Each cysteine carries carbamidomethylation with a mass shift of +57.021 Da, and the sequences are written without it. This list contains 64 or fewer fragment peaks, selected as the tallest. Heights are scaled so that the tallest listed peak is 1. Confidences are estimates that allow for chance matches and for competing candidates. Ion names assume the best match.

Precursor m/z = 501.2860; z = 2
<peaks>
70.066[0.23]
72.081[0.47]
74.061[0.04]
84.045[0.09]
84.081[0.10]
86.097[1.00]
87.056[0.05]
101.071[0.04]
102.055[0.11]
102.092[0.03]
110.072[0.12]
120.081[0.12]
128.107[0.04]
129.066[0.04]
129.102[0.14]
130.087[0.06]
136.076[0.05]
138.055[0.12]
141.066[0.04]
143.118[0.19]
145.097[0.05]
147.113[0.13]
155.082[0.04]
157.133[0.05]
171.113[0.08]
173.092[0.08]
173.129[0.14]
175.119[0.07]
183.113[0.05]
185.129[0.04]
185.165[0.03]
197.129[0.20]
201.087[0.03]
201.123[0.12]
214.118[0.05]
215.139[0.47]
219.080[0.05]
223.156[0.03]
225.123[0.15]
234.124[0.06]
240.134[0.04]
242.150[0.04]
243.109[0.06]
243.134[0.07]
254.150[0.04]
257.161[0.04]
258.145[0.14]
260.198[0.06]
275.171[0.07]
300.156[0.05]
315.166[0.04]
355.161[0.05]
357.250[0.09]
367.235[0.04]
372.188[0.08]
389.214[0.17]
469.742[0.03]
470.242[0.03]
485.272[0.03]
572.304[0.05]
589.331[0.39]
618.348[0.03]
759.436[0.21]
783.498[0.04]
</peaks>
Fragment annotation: y1 147.113; y2 275.171; y3 389.214; y5 589.331; y7 759.436; b2 243.134; b3 300.156; y1-H2O 129.102; y1-NH3 130.087; y2-H2O 257.161; y2-NH3 258.145; y3-NH3 372.188; y4-NH3 485.272; y5-NH3 572.304; b2-H2O 225.123; a1 102.055; a2 215.139; LG-CO internal 143.118; LG internal 171.113; LS-CO internal 173.129; LS-H2O internal 183.113; LS internal 201.123; NQ internal 243.109; SLN internal 315.166; imm(E-H2O) 84.045; imm(K-NH3) 84.081; imm(L/I) 86.097; imm(N) 87.056; imm(Q) 101.071
Top hit: ELGLSLNQK
Match confidence: fairly confident, 90%
Runners-up: AM(ox)AILEPLK (doubtful, 5%)
More than one peptide fits the precursor and some of the fragments.
Modified residues: none; Elemental formula: C43H76N12O15; Order not shown by the fragments: E1-L2, S5-L6

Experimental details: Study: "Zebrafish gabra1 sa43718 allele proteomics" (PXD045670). The specimen is from Danio rerio. The sample: material: whole brain homogenate. Digestion was done with trypsin. The mass spectrometer was Q Exactive.